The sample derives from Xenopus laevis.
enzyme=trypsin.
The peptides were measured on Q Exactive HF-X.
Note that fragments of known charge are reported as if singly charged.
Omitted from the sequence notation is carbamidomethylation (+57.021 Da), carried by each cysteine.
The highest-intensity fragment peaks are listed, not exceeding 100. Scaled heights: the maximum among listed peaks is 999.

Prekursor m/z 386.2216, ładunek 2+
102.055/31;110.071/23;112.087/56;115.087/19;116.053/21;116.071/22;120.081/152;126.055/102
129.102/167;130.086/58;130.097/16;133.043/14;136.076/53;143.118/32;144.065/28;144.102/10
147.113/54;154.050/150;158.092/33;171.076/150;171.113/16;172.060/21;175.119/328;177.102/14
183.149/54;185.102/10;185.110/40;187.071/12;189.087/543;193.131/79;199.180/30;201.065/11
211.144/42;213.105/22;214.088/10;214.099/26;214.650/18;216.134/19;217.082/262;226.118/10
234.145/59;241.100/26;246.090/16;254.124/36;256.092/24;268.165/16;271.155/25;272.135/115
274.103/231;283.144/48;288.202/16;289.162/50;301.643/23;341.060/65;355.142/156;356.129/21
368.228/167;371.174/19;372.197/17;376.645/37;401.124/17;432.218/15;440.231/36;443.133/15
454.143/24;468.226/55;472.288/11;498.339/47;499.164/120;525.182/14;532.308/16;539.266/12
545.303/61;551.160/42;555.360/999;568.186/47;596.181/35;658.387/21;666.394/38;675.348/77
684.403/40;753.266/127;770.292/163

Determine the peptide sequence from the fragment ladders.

Precursor at m/z 386.2216 and 2+, hence neutral mass 770.429 Da.

Here is the y series, read from the C-terminus and starting from water plus a proton (19.018):
y1 175.119: +156.101 = R
y2 288.202: +113.083 = L/I
y4 498.339: +210.137 = possibly L/I + P
y5 555.360: +57.021 = G
y6 684.403: +129.043 = E
From the final y ion to the whole peptide (MH+): 87.03 = S

b-ion ladder, read starting at the N-terminus, from a single proton (1.007):
b2 217.082: +216.075 = possibly D + T, or E + S
b3 274.103: +57.021 = G

These steps get as far as SEG<210.137>LR, leaving the gaps open. L is written for L/I.

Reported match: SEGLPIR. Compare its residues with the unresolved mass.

Gap 210.137 -> LP (210.137)
The whole peptide comes to 770.429 Da, against 770.429 measured.

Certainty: probable
Fragment ions:
175.119 y1
288.202 y2
498.339 y4
555.360 y5
684.403 y6
217.082 b2
274.103 b3
158.092 y1-NH3
368.228 y3-NH3
666.394 y6-H2O
256.092 b3-H2O
189.087 a2
143.118 internal-GL-CO
171.113 internal-GL
183.149 internal-LP-CO
187.071 internal-EG
211.144 internal-LP
268.165 internal-GLP
102.055 imm(E)
112.087 imm(R-NH3)